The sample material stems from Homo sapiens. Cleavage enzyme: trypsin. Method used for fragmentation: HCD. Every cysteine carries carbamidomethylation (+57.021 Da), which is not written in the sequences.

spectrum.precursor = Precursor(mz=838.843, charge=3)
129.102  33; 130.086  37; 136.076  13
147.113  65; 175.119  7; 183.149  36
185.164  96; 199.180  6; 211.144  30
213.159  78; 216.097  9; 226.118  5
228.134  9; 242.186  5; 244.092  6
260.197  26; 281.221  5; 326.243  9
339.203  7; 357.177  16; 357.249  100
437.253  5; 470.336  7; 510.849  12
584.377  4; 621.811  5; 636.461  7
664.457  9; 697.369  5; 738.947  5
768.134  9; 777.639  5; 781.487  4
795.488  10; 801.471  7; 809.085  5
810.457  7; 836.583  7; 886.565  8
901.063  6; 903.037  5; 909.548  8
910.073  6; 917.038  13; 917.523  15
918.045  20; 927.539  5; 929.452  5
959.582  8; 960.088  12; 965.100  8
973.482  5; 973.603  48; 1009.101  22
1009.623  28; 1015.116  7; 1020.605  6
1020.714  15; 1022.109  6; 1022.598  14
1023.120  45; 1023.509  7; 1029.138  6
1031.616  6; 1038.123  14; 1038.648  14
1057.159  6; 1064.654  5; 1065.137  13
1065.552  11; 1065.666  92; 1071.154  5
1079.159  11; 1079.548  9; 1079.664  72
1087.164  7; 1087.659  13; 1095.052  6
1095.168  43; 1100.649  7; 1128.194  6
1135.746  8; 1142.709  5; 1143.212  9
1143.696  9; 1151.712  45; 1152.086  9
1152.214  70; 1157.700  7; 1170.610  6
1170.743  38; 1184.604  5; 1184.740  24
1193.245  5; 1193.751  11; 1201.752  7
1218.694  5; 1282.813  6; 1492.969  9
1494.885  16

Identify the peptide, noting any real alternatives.
- LVINEPSRLPLFDAIRPLIPLK 0.99

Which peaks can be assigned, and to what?
129.10: y_1-18
130.09: y_1-17
147.11: y_1
185.16: a_2
213.16: b_2
242.19: y_2-18
260.20: y_2
326.24: b_3
357.18: int INE
357.25: y_3
470.34: y_4
510.85: y_9^2+
973.60: y_17^2+
1022.60: b_9
1038.12: y_18^2+

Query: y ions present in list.
y1, y2, y3, y4, y9, y17 and y18.

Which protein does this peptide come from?
Harmonin (USH1C, Q9Y6N9), residues 48 to 69.

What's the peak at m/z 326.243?
The m/z 326.243 peak is b_3, meaning the first 3 residues (LVI), charge 1+.